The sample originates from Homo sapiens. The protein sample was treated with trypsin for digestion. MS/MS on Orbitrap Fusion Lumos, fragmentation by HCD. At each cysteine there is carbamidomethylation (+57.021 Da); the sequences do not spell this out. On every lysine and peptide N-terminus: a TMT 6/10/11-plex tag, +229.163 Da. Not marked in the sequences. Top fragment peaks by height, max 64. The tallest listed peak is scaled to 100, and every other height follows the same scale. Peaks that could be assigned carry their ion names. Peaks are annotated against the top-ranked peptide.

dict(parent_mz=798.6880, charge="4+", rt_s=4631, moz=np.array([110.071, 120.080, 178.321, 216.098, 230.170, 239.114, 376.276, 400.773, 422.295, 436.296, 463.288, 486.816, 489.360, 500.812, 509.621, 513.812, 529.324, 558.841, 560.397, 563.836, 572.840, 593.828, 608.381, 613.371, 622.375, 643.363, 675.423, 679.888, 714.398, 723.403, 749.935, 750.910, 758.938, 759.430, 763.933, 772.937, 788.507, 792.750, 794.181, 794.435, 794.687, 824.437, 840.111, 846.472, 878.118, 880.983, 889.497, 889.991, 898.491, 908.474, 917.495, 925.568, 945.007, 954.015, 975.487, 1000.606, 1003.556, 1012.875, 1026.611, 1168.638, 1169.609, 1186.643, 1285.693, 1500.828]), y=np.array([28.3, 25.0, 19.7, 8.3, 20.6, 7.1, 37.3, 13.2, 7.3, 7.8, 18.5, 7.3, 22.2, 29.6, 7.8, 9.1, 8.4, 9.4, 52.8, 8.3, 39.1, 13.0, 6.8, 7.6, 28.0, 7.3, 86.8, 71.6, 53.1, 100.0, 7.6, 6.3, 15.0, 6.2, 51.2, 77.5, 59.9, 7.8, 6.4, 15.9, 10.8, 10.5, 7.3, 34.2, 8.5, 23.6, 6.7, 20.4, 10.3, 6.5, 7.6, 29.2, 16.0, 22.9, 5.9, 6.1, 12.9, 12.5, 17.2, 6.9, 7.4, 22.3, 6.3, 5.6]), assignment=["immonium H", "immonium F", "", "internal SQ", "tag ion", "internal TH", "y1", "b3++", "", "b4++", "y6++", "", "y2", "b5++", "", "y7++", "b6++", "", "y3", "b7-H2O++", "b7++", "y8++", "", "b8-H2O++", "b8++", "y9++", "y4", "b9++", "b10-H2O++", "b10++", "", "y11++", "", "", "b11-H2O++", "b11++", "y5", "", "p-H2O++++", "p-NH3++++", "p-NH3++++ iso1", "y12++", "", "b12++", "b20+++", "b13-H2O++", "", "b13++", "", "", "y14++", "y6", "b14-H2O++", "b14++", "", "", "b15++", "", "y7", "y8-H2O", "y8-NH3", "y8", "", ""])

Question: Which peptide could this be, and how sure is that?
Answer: {"KVNAEGSVDSVFSQVCTHLDALK": "very strong"}

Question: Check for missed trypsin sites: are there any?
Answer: 1; cleavage was missed after K1.

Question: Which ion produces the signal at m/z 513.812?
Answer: For m/z 513.812, the assignment is y7++: the last 7 residues (THLDALK), charge 2+.